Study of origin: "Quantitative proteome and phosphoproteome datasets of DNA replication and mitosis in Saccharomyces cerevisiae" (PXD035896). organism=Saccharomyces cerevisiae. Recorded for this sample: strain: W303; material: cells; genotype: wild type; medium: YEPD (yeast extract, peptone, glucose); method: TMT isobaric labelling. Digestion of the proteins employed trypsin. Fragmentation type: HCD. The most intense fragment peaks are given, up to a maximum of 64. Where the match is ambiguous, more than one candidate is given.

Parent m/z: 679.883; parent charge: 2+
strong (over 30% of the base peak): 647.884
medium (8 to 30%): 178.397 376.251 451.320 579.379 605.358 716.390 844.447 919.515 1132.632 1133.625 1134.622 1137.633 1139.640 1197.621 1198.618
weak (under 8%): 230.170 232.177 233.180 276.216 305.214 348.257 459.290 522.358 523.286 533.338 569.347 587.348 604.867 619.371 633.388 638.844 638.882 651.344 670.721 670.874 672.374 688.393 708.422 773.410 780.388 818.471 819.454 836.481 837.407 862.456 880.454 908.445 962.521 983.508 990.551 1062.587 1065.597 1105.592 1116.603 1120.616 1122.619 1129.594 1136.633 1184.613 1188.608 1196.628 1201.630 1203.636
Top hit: [+304.2071]-AM[+15.9949]QEGAK[+304.2071]
Match confidence: strong, 90%
Formula: C45[13C]14H101N11[15N]4O18S | Calculated monoisotopic mass: 1357.7521 Da | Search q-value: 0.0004 | Protein: Vacuolar-sorting protein SNF7 (SNF7, P39929) | Position in protein: 106-112 | Protein's organism: Saccharomyces cerevisiae | Stretches of unproven order: none
Fragment ions:
647.88	p-CH4SO²⁺
919.52	y6-CH4SO
376.25	b1
579.38	y3
451.32	y1
716.39	b4-CH4SO
844.45	b6-CH4SO
305.21	tag ion
708.42	y4
348.26	a1
908.45	b6
780.39	b4
587.35	b3-CH4SO
522.36	y2
773.41	b5-CH4SO
836.48	y5
459.29	b2-CH4SO
651.34	b3
819.45	y5-NH3
523.29	b2
983.51	y6
670.87	p-H2O²⁺
880.45	a6
837.41	b5
818.47	y5-H2O